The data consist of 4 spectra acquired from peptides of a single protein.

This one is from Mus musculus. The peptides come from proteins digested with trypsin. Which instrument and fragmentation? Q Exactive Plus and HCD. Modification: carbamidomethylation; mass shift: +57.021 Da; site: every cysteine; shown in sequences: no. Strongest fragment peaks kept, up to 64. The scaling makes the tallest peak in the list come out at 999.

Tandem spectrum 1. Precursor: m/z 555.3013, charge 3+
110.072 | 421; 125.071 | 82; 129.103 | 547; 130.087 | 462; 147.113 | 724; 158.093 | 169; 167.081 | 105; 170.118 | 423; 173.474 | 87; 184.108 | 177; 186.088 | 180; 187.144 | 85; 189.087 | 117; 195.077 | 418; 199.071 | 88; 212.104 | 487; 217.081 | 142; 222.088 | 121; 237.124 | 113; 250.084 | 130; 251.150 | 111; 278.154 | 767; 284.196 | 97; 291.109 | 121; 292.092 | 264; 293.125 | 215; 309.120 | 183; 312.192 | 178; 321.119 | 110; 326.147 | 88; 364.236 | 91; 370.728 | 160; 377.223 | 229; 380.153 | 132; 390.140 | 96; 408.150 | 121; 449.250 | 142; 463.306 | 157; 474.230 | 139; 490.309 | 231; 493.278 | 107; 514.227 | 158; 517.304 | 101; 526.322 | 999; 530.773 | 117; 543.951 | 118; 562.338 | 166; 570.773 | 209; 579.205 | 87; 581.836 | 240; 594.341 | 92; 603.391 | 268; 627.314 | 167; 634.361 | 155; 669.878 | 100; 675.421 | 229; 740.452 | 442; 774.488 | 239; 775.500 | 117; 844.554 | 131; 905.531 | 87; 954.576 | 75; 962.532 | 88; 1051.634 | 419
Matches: {"NPNASEPK[hydroxyisobutyryl]HLLVMK": "90%"}
Matched peaks:
| m/z | ion |
|---|---|
| 147.113 | y1 |
| 278.154 | y2 |
| 377.223 | y3 |
| 490.309 | y4 |
| 603.391 | y5 |
| 740.452 | y6 |
| 370.728 | y6^2+ |
| 954.576 | y7 |
| 1051.634 | y8 |
| 526.322 | y8^2+ |
| 634.361 | y10^2+ |
| 669.878 | y11^2+ |
| 212.104 | b2 |
| 326.147 | b3 |
| 129.103 | y1-H2O |
| 130.087 | y1-NH3 |
| 581.836 | y9-H2O^2+ |
| 195.077 | b2-NH3 |
| 309.120 | b3-NH3 |
| 380.153 | b4-NH3 |
| 184.108 | a2 |
| 158.093 | internal NA-CO |
| 186.088 | internal NA |
| 189.087 | internal SE-CO |
| 199.071 | internal SE-H2O |
| 217.081 | internal SE |
| 251.150 | internal HL |
| 284.196 | internal PK[hydroxyisobutyryl]-CO |
| 312.192 | internal PK[hydroxyisobutyryl] |
| 364.236 | internal HLL |
| 449.250 | internal PK[hydroxyisobutyryl]H |
| 463.306 | internal HLLV |
| 562.338 | internal PK[hydroxyisobutyryl]HL |
| 675.421 | internal PK[hydroxyisobutyryl]HLL |
| 774.488 | internal PK[hydroxyisobutyryl]HLLV |
| 110.072 | H immonium |

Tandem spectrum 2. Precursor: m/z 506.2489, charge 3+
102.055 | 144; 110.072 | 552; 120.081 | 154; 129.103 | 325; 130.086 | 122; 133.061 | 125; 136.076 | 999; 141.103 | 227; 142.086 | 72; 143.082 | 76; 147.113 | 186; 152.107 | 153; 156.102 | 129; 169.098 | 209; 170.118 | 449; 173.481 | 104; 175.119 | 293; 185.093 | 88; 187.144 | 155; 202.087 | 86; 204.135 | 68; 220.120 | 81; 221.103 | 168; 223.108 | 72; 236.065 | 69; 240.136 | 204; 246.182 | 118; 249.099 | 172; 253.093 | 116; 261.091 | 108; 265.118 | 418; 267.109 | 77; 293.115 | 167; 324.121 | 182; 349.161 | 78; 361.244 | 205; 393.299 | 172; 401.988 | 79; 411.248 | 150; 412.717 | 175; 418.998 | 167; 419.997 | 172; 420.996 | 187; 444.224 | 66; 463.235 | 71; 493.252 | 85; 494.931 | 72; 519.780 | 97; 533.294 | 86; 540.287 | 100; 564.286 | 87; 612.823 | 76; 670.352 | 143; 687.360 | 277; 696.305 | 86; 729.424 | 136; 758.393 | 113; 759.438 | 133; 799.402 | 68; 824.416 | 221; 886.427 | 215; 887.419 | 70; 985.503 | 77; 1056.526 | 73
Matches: {"YEPAAVSEHGDK[hydroxyisobutyryl]K": "90%"}
Matched peaks:
| m/z | ion |
|---|---|
| 147.113 | y1 |
| 361.244 | y2 |
| 533.294 | y4 |
| 670.352 | y5 |
| 799.402 | y6 |
| 886.427 | y7 |
| 985.503 | y8 |
| 493.252 | y8^2+ |
| 1056.526 | y9 |
| 564.286 | y10^2+ |
| 612.823 | y11^2+ |
| 293.115 | b2 |
| 129.103 | y1-H2O |
| 130.086 | y1-NH3 |
| 265.118 | a2 |
| 240.136 | internal PAA |
| 102.055 | E immonium |
| 110.072 | H immonium |
| 136.076 | Y immonium |

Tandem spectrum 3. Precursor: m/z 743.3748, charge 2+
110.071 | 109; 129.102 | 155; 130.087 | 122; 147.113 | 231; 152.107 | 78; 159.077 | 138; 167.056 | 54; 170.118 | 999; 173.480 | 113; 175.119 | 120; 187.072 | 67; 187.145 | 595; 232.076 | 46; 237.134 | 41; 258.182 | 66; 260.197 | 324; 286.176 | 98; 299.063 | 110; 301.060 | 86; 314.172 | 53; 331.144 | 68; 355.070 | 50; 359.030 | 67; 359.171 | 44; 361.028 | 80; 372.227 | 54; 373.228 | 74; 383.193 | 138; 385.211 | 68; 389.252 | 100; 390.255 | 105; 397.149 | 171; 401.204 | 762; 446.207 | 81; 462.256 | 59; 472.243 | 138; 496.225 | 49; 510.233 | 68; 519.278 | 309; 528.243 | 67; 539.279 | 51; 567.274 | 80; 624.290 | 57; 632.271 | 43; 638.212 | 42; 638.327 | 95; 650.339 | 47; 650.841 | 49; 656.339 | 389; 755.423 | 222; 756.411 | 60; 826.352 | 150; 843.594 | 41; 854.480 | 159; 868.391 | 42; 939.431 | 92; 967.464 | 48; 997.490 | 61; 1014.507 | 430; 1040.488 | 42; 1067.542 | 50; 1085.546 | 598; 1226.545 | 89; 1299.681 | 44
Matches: {"DAK[hydroxyisobutyryl]ACVVHGSDLK": "90%"}
Matched peaks:
| m/z | ion |
|---|---|
| 147.113 | y1 |
| 260.197 | y2 |
| 462.256 | y4 |
| 519.278 | y5 |
| 656.339 | y6 |
| 854.480 | y8 |
| 1014.507 | y9 |
| 1085.546 | y10 |
| 1299.681 | y11 |
| 650.339 | y11^2+ |
| 187.072 | b2 |
| 401.204 | b3 |
| 472.243 | b4 |
| 632.271 | b5 |
| 967.464 | b8 |
| 1226.545 | b11 |
| 129.102 | y1-H2O |
| 130.087 | y1-NH3 |
| 638.327 | y6-H2O |
| 997.490 | y9-NH3 |
| 1067.542 | y10-H2O |
| 383.193 | b3-H2O |
| 159.077 | a2 |
| 232.076 | internal AC |
| 237.134 | internal VH |
| 258.182 | internal AK[hydroxyisobutyryl]-CO |
| 286.176 | internal AK[hydroxyisobutyryl] |
| 331.144 | internal ACV |
| 397.149 | internal HGSD |
| 446.207 | internal K[hydroxyisobutyryl]AC |
| 110.071 | H immonium |
| 650.841 | y11^2+ 13C |

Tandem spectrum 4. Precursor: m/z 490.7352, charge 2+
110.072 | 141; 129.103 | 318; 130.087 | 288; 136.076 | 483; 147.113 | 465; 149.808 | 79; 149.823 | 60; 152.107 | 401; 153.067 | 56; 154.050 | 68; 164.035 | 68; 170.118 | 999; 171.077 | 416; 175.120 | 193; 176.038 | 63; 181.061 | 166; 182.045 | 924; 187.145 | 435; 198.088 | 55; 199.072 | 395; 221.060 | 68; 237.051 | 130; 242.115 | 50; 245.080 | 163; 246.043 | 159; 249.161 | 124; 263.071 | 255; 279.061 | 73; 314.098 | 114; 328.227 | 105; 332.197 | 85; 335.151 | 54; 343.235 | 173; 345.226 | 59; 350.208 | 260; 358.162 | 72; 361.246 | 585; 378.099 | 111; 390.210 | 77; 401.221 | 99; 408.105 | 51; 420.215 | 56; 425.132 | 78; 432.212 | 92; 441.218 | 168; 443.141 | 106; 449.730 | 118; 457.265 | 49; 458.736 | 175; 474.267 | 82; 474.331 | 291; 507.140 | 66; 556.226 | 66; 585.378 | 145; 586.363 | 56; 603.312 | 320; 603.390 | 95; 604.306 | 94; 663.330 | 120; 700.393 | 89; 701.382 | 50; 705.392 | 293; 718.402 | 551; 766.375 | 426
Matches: {"DM[Oxidation]DELK[hydroxyisobutyryl]K": "90%"}
Matched peaks:
| m/z | ion |
|---|---|
| 147.113 | y1 |
| 361.246 | y2 |
| 474.331 | y3 |
| 718.402 | y5 |
| 263.071 | b2 |
| 378.099 | b3 |
| 507.140 | b4 |
| 129.103 | y1-H2O |
| 130.087 | y1-NH3 |
| 343.235 | y2-H2O |
| 700.393 | y5-H2O |
| 199.072 | b2-CH4SO |
| 314.098 | b3-CH4SO |
| 443.141 | b4-CH4SO |
| 556.226 | b5-CH4SO |
| 458.736 | precursor-CH4SO^2+ |
| 358.162 | internal DEL |
| 457.265 | internal ELK[hydroxyisobutyryl] |

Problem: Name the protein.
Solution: Sodium/potassium-transporting ATPase subunit alpha-1 (Atp1a1, Q8VDN2).

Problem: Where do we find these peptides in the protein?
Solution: YEPAAVSEHGDKK (10-22), DMDELKK (31-37), NPNASEPKHLLVMK (495-508), DAKACVVHGSDLK (659-671).

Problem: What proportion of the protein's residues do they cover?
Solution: Covered residues: 47/1023 (5%).